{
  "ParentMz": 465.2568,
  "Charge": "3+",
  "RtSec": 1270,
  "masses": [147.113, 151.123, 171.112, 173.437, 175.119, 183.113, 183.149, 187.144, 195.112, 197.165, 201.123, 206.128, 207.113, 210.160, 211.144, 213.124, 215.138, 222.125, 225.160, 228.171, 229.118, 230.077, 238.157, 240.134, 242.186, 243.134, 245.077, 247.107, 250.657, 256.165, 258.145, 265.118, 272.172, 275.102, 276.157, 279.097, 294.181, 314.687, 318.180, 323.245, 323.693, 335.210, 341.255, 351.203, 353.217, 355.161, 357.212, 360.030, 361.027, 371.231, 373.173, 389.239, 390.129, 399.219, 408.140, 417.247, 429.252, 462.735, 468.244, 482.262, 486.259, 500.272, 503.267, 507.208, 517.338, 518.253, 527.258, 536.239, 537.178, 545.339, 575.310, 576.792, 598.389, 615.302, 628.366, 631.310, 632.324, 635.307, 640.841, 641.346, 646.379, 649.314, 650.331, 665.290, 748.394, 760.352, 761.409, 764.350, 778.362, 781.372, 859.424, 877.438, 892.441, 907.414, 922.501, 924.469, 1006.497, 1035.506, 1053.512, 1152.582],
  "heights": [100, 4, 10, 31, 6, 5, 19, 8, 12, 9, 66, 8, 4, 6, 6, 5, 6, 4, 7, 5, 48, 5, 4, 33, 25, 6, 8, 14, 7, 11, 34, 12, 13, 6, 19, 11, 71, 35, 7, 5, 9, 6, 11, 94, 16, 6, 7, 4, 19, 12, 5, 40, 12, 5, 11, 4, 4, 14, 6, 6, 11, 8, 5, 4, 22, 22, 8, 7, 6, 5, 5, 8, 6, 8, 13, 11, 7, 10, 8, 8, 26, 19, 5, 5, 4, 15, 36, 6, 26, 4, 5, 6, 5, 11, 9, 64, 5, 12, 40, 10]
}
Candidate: LKVEYDEKLEK (99%)
Calculated mass: 1392.7500 Da | Precursor error: -1.1 ppm | Explained intensity: 57% | Bond coverage: 10 of 10 | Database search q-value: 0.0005 | From protein: Endonuclease MutS2 (mutS2, Q189Q3) | Measured neutral mass: 1392.749 Da | Order taken from the database: none
Marked peaks:
147.113	y1
276.157	y2
389.239	y3
517.338	y4
646.379	y5
323.693	y5^2
761.409	y6
924.469	y7
462.735	y7^2
1053.512	y8
527.258	y8^2
1152.582	y9
576.792	y9^2
640.841	y10^2
242.186	b2
341.255	b3
748.394	b6
877.438	b7
503.267	b8^2
258.145	y2-H2O
371.231	y3-H2O
250.657	y4-NH3^2
628.366	y5-H2O
314.687	y5-H2O^2
1035.506	y8-H2O
518.253	y8-H2O^2
632.324	y10-NH3^2
225.160	b2-NH3
323.245	b3-H2O
859.424	b7-H2O
201.123	int. VE-CO
215.138	int. LE-CO
228.171	int. KV
229.118	int. VE
243.134	int. LE
245.077	int. DE
279.097	int. YD
355.161	int. DEK-H2O
357.212	int. KVE
373.173	int. DEK
390.129	int. EYD-H2O
408.140	int. EYD
486.259	int. DEKL
500.272	int. EKLE
507.208	int. VEYD
536.239	int. YDEK
641.346	y10^2 iso1

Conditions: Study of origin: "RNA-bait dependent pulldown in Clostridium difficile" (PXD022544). The sample material stems from Clostridioides difficile 630. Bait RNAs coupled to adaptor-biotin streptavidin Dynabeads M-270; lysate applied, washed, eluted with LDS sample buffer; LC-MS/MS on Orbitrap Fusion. Digestion of the proteins employed trypsin. Instrument: Orbitrap Fusion, HCD.